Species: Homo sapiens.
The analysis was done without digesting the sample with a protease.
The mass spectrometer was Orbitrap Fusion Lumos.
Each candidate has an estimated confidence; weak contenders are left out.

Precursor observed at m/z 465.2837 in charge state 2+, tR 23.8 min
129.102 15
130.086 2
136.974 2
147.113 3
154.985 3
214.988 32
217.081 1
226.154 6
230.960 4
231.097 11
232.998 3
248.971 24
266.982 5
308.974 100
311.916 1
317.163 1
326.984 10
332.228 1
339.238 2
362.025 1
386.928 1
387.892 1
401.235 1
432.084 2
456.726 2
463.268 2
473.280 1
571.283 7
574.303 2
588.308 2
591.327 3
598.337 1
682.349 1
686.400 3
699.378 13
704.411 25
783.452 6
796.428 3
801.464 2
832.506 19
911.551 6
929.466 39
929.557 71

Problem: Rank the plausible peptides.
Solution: PKLQMGKK
Confidence in the match: confident
Close rivals: none close

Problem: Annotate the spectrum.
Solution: 929.56 parent, 704.41 y6, 832.51 y7, 129.10 y1-H2O, 226.15 b2, 783.45 b7, 147.11 y1, 591.33 y5, 463.27 y4, 339.24 b3, 574.30 y5-NH3, 130.09 y1-NH3, 332.23 y3, 598.34 b5